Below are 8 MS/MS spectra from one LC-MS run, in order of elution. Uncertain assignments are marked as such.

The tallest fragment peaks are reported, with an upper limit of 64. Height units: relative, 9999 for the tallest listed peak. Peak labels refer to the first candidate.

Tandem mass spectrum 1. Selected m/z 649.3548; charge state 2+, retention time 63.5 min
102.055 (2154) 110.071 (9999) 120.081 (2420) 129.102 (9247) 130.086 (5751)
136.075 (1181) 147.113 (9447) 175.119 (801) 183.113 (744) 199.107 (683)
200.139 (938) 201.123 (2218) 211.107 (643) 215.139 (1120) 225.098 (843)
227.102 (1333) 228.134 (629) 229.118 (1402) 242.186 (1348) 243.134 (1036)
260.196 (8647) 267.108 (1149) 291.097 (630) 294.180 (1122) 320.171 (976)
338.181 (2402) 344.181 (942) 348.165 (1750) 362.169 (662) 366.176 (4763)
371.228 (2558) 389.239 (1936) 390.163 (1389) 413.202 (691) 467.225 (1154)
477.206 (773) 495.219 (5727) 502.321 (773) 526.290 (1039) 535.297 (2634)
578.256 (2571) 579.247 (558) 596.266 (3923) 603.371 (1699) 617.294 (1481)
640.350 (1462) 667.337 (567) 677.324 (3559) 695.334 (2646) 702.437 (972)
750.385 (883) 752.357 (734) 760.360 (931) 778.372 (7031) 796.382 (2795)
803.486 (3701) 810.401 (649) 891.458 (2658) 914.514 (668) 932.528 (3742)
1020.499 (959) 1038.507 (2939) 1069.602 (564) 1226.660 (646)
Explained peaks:
mz,ion
102.055,imm. E
110.071,imm. H
129.102,y(1)-H2O
130.086,y(1)-NH3
147.113,y(1)
201.123,a(2)
211.107,b(2)-H2O
215.139,int(TI)
225.098,int(SH)
229.118,b(2)
242.186,y(2)-H2O
243.134,int(IE)
260.196,y(2)
267.108,int(HE)
338.181,a(3)
344.181,int(TIE)
366.176,b(3)
371.228,y(3)-H2O
389.239,y(3)
467.225,a(4)
477.206,b(4)-H2O
495.219,b(4)
502.321,y(4)
526.290,y(9)-H2O²⁺
535.297,y(9)²⁺
578.256,b(5)-H2O
596.266,b(5)
603.371,y(5)
640.350,precursor-H2O²⁺
667.337,a(6)
677.324,b(6)-H2O
695.334,b(6)
702.437,y(6)
778.372,b(7)-H2O
796.382,b(7)
803.486,y(7)
891.458,b(8)-H2O
914.514,y(8)-H2O
932.528,y(8)
1020.499,b(9)-H2O
1038.507,b(9)
Proposed sequence: [Formyl]-LSHETVTIELK (probable)
Theoretical neutral mass: 1296.6925 Da | Mass error: +1.9 ppm | Explained intensity: 84% | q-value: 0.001 | Order not fixed by the main ion series: L1-S2

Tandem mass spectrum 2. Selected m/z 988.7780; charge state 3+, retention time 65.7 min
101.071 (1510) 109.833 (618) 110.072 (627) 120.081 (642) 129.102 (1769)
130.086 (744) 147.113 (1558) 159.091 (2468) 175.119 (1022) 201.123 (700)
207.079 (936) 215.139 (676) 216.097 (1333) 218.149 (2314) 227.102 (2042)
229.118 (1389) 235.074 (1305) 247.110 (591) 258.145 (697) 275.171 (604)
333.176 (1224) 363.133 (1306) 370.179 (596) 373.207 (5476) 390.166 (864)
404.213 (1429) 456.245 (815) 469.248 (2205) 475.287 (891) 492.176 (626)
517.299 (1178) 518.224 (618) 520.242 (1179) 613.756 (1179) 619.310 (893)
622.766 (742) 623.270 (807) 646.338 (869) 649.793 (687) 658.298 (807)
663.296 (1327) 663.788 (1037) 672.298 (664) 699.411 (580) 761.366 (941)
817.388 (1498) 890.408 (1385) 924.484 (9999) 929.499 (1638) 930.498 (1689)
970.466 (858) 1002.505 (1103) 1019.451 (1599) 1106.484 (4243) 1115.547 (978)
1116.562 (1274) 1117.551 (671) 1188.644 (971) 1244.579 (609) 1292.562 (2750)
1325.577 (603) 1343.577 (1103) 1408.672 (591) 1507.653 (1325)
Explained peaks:
mz,ion
101.071,imm. Q
110.072,imm. H
129.102,y(1)-H2O
130.086,y(1)-NH3
147.113,y(1)
159.091,imm. W
201.123,y(2)-NH3
207.079,a(2)
216.097,int(SQ)
218.149,y(2)
235.074,b(2)
333.176,y(3)
363.133,b(3)
404.213,y(4)
492.176,b(4)
517.299,y(5)
613.756,b(11)-H2O²⁺
622.766,b(11)²⁺
623.270,b(11)²⁺ iso1
646.338,y(6)
663.296,b(12)-H2O²⁺
663.788,b(12)-NH3²⁺
672.298,b(12)²⁺
761.366,y(7)
890.408,y(8)
1019.451,y(9)
1106.484,y(10)
1292.562,y(11)
1325.577,b(12)-H2O
1343.577,b(12)
1507.653,y(13)
Proposed sequence: M[Oxidation]SQENISVHDSVISQWSEEDELADAK selected as M+1 (confident)
Theoretical neutral mass: 2962.3138 Da | Explained intensity: 48% | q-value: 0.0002 | Order not fixed by the main ion series: M1-S2, N5-S11, S14-Q15

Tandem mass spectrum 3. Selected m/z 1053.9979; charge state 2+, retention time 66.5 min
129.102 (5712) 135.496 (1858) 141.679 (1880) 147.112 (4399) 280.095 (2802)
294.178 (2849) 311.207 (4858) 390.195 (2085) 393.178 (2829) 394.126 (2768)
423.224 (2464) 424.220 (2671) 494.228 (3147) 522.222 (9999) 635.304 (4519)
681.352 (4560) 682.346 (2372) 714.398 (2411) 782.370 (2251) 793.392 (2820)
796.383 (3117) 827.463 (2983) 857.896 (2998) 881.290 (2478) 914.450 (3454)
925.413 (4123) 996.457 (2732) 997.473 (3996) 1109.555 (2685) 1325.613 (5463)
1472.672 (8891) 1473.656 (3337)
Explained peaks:
mz,ion
129.102,y(1)-H2O
147.112,y(1)
280.095,b(2)
393.178,b(3)
394.126,int(C[Trioxidation]LE)
424.220,y(3)
494.228,a(4)
522.222,b(4)
635.304,b(5)
681.352,y(5)
782.370,b(6)
793.392,y(13)²⁺
796.383,y(6)
857.896,y(14)²⁺
914.450,y(15)²⁺
925.413,y(7)
996.457,y(8)
1109.555,y(9)
1325.613,y(11)
1472.672,y(12)
Proposed sequence: KC[Trioxidation]LELFSELAEDKENYK (likely)

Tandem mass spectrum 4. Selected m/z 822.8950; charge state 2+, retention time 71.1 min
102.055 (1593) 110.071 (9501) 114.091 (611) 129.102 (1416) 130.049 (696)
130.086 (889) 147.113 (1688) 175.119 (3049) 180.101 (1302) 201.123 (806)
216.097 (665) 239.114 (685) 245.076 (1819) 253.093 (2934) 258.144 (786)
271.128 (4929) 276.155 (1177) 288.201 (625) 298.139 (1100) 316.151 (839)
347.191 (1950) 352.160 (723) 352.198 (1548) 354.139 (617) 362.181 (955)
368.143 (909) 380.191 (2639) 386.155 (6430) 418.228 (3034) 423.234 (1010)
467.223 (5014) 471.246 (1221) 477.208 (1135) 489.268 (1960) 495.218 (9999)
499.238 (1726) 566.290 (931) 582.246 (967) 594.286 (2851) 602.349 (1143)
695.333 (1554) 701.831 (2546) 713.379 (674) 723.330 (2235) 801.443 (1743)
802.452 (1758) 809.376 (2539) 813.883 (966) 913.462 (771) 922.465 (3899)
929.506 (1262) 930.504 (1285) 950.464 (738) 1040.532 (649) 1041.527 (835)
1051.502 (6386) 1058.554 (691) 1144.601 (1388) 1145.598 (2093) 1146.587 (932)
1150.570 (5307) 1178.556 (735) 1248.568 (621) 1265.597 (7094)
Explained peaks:
mz,ion
102.055,imm. E
110.071,imm. H
114.091,a(1)
175.119,y(1)
239.114,int(TH)
253.093,int(HD)
352.160,int(HDV)
352.198,a(3)
354.139,int(THD)
362.181,b(3)-H2O
380.191,b(3)
467.223,y(3)
477.208,b(4)-H2O
495.218,b(4)
566.290,a(5)
582.246,y(4)
594.286,b(5)
695.333,y(5)
701.831,y(11)²⁺
723.330,b(6)
809.376,y(6)
813.883,precursor-H2O²⁺
922.465,y(7)
1051.502,y(8)
1150.570,y(9)
1178.556,b(10)
1248.568,y(10)-NH3
1265.597,y(10)
Proposed sequence: [Formyl]-LTHDVELNLDYER (probable)
Theoretical neutral mass: 1643.7791 Da | Mass error: -2.2 ppm | Explained intensity: 60% | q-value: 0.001 | Order not fixed by the main ion series: L1-T2, Y11-E12

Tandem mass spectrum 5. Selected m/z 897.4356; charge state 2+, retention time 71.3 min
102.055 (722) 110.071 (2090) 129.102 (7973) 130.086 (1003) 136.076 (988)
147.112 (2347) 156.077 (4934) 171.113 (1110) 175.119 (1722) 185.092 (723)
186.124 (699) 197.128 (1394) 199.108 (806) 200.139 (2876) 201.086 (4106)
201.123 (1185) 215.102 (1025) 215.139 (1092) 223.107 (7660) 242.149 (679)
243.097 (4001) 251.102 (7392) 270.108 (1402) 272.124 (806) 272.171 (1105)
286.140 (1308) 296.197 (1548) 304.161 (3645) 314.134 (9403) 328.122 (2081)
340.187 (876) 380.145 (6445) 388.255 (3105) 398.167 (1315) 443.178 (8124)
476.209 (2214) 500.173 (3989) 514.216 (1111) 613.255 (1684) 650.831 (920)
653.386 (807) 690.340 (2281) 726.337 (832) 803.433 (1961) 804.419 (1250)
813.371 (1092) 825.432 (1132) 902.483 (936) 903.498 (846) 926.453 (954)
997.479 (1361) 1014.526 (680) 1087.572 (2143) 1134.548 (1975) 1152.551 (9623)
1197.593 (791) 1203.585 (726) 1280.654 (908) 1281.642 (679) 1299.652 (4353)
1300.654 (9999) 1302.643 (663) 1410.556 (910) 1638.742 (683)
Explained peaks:
mz,ion
102.055,imm. E
110.071,imm. H
156.077,y(1)
215.102,a(2)
243.097,b(2)
272.124,int(AEA)
286.140,a(3)
314.134,b(3)
328.122,y(3)
340.187,int(PEL)
443.178,b(4)
500.173,y(5)
514.216,b(5)
613.255,y(6)
653.386,int(PELSLL)
726.337,y(7)
813.371,y(8)
926.453,y(9)
1134.548,y(11)-H2O
1152.551,y(11)
1280.654,y(12)
Proposed sequence: [Formyl]-DVAEAKPELSLLGDGDH (probable)
Theoretical neutral mass: 1792.8479 Da | Mass error: +4.9 ppm | Explained intensity: 38% | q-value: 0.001 | Order not fixed by the main ion series: D1-V2, P7-E8, G13-D14, G15-D16

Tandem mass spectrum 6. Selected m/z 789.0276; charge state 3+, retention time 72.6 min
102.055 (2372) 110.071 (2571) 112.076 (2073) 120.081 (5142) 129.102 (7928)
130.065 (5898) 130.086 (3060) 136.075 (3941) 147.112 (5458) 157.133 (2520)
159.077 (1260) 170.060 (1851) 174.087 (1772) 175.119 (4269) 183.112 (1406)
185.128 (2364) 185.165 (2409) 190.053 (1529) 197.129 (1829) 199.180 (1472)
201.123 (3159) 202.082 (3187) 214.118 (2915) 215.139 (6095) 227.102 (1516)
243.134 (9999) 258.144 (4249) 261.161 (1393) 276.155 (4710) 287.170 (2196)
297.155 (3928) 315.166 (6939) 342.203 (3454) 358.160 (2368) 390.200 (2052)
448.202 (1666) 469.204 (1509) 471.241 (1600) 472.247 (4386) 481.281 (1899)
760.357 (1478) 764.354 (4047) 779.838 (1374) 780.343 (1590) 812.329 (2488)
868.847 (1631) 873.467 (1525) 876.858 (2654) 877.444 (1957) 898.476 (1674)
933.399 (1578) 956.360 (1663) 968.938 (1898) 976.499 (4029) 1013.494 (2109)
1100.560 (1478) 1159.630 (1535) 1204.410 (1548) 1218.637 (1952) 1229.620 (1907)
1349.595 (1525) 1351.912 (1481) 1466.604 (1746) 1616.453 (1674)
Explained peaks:
mz,ion
102.055,imm. E
110.071,imm. H
120.081,imm. F
129.102,y(1)-H2O
130.086,y(1)-NH3
147.112,y(1)
174.087,a(2)
202.082,b(2)
258.144,y(2)-H2O
276.155,y(2)
287.170,a(3)
297.155,b(3)-H2O
315.166,b(3)
448.202,y(4)
481.281,b(5)-H2O
812.329,y(15)²⁺
876.858,y(16)²⁺
933.399,y(17)²⁺
956.360,y(8)
Proposed sequence: NSILAIEGTGSDLHDDMFGDEK selected as M+1 (probable)
Theoretical neutral mass: 2363.0587 Da | Explained intensity: 37% | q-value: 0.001 | Order not fixed by the main ion series: N1-S2, L4-A5, G8-H14, D15-F18, G19-D20

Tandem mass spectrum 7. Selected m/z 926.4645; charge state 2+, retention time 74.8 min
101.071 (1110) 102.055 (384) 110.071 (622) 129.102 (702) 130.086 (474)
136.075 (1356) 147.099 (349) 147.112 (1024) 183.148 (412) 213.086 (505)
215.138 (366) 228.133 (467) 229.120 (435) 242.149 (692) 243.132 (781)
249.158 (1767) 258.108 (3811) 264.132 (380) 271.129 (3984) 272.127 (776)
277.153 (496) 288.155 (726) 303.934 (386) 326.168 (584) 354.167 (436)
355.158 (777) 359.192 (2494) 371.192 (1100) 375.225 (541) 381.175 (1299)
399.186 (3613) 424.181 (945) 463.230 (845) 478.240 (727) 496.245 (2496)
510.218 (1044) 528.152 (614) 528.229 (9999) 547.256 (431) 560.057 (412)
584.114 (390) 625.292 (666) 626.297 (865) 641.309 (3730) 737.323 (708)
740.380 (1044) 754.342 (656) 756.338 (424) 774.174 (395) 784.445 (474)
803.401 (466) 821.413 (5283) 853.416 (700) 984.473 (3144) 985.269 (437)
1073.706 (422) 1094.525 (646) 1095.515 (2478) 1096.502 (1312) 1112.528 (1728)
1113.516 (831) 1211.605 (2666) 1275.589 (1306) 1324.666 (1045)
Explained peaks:
mz,ion
101.071,imm. Q
102.055,imm. E
110.071,imm. H
129.102,y(1)-H2O
130.086,y(1)-NH3
136.075,imm. Y
147.112,y(1)
213.086,int(PD)
228.133,int(VQ)
229.120,int(VE)
242.149,int(LQ)
243.132,a(2)
258.108,int(QE)
271.129,b(2)
326.168,int(PVE)
359.192,y(3)
371.192,a(3)
381.175,b(3)-H2O
399.186,b(3)
463.230,int(PVEH)
478.240,y(4)-H2O
496.245,y(4)
510.218,b(4)-H2O
528.229,b(4)
625.292,y(5)
641.309,b(5)
740.380,b(6)
803.401,y(7)-H2O
821.413,y(7)
984.473,y(8)
1094.525,y(9)-H2O
1095.515,y(9)-NH3
1112.528,y(9)
1211.605,y(10)
Proposed sequence: [Formyl]-ELQELVQYPVEHPDK (probable)
Theoretical neutral mass: 1850.9050 Da | Mass error: +5.1 ppm | Explained intensity: 76% | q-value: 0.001 | Order not fixed by the main ion series: E1-L2, P9-V10, P13-D14

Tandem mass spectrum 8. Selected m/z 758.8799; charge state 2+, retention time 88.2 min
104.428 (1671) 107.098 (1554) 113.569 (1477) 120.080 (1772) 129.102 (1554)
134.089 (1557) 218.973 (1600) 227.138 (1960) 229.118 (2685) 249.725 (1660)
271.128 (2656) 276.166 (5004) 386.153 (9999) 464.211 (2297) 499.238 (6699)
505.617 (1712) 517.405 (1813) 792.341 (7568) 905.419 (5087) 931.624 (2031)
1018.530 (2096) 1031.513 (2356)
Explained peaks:
mz,ion
229.118,int(ID)
271.128,b(2)
276.166,y(2)
386.153,b(3)
499.238,b(4)
792.341,y(7)
905.419,y(8)
1018.530,y(9)
Proposed sequence: [Formyl]-EIDLLLGQTDDTR (probable)
Theoretical neutral mass: 1515.7417 Da | Mass error: +2.4 ppm | Explained intensity: 63% | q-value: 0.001 | Order not fixed by the main ion series: E1-I2, G7-D11, T12-R13

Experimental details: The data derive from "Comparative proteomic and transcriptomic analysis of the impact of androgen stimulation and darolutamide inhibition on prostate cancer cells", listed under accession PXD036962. In terms of species, the sample is from Homo sapiens. Recorded for this sample: strain: VCaP; material: prostate cancer cell line. Cleaved with trypsin. Which instrument and fragmentation? Q Exactive Plus and HCD.